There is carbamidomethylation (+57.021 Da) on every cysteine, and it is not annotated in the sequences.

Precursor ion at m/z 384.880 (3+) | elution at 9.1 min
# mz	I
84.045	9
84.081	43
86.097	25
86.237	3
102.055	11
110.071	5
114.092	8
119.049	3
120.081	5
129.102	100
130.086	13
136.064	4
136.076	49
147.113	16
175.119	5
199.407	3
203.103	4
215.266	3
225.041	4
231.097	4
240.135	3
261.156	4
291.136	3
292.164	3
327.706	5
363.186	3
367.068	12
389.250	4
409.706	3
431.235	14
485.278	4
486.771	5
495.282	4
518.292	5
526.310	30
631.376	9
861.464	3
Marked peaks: y1+ (147.11) | y2+ (261.16) | y3+ (389.25) | y4+ (518.29) | y5+ (631.38) | y7+ (861.46) | y7++ (431.24) | y8++ (495.28) | b2+ (292.16) | y1-H2O+ (129.10) | y1-NH3+ (130.09) | y8-NH3++ (486.77) | immonium E-H2O (84.05) | immonium K-NH3 (84.08) | immonium L/I (86.10) | immonium E (102.06) | immonium Y (136.08)
Assignment: YKTELEKNK
Confidence: high
Close rivals: nothing close
Theoretical neutral mass: 1151.6186 Da
Share of listed intensity explained: 74%
Precursor neutral mass: 1151.618 Da

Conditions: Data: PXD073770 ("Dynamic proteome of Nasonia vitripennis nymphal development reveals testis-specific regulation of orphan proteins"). Sampled organism(s): Nasonia vitripennis. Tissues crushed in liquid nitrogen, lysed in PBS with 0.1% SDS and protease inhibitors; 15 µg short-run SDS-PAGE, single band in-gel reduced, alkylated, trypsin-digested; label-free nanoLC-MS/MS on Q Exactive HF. The proteins underwent trypsin digestion. Run on Q Exactive HF.